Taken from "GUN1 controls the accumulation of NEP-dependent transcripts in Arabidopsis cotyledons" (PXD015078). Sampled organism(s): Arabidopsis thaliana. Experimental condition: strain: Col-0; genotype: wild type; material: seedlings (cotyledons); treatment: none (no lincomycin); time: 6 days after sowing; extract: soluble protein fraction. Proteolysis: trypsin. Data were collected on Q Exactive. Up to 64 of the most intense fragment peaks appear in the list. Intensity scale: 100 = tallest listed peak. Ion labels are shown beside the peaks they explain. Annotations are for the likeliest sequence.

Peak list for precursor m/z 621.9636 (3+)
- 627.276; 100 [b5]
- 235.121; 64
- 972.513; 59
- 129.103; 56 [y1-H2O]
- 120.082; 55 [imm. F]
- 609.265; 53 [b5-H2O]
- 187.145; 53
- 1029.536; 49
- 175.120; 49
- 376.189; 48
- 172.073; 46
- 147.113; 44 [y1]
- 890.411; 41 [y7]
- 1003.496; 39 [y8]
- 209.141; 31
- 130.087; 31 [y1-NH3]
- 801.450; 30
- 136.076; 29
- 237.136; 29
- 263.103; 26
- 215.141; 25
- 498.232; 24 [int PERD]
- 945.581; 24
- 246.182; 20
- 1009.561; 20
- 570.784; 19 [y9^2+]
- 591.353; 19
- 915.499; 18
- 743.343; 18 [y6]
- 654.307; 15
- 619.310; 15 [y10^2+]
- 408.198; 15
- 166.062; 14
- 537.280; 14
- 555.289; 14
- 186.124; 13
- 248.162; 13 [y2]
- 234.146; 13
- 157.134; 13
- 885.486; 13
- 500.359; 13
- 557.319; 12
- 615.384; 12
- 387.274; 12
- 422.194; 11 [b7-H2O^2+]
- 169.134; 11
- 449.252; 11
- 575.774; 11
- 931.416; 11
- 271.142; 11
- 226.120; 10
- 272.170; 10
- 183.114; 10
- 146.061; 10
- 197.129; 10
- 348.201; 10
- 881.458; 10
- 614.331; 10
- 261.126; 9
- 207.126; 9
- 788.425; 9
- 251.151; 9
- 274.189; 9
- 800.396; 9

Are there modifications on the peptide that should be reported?
Yes, carbamidomethylation on C11.

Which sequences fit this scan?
{"EPERDPHLFSC(cam)TFTK": 0.99}

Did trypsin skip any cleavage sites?
Missed cleavage count: 1; located after R4.

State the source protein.
Villin-4 (VLN4, O65570), residues 617 to 631; number of other genes with the same peptide: 1.

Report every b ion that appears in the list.
b5.

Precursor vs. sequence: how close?
The deviation from the calculated m/z of 621.9613 is +3.7 ppm.